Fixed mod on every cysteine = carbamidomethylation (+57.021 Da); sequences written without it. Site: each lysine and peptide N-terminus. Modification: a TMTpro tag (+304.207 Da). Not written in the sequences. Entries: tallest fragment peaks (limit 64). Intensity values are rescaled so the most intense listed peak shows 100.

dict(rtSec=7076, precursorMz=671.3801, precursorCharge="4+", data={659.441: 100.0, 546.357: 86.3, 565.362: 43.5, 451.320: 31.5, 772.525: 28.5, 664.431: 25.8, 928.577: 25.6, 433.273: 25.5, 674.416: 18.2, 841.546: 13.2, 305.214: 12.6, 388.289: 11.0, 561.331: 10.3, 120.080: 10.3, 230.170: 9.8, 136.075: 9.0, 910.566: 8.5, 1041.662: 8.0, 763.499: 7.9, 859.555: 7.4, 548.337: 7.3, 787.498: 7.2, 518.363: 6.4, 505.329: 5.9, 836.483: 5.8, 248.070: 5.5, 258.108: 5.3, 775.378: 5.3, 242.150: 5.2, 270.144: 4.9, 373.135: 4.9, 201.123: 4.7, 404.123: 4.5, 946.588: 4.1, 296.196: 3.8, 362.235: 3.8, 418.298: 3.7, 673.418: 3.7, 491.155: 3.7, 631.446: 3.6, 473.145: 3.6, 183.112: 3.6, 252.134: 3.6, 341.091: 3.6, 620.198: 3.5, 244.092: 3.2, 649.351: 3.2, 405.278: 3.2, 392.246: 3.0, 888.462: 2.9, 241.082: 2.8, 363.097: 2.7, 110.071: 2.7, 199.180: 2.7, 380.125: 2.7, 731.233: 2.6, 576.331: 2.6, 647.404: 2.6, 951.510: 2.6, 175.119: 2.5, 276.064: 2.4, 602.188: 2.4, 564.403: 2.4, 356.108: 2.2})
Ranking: {"GAIILSSLLQSCDQEVVNK": "99%"}
Modified residues: only the fixed ones; Monoisotopic mass: 2681.4919 Da; Error: -0.2 ppm; Intensity explained: 74%; Source protein: Pumilio homolog 3 (Pum3, Q8BKS9); Residues: 598-616; Protein's organism: Mus musculus
Fragment assignments:
  183.112 internal-LS-H2O
  201.123 internal-LS
  242.150 internal-LQ
  244.092 internal-DQ
  248.070 internal-SC
  258.108 internal-QE
  276.064 internal-CD
  305.214 tag ion
  362.235 b1
  363.097 internal-SCD
  373.135 internal-DQE
  404.123 internal-CDQ
  405.278 a2
  433.273 b2
  451.320 y1
  491.155 internal-QSCD
  518.363 a3
  546.357 b3
  548.337 y2-NH3
  565.362 y2
  631.446 a4
  647.404 y3-NH3
  659.441 b4
  664.431 y3
  763.499 y4
  772.525 b5
  841.546 b6-H2O
  859.555 b6
  928.577 b7-H2O
  946.588 b7
  1041.662 b8-H2O

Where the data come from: The sample was prepared from Mus musculus. Recorded for this sample: material: chondrocytes; extract: total protein (unenriched); fraction: 06. Digestion was done with trypsin. Note that the instrument was Orbitrap Fusion Lumos.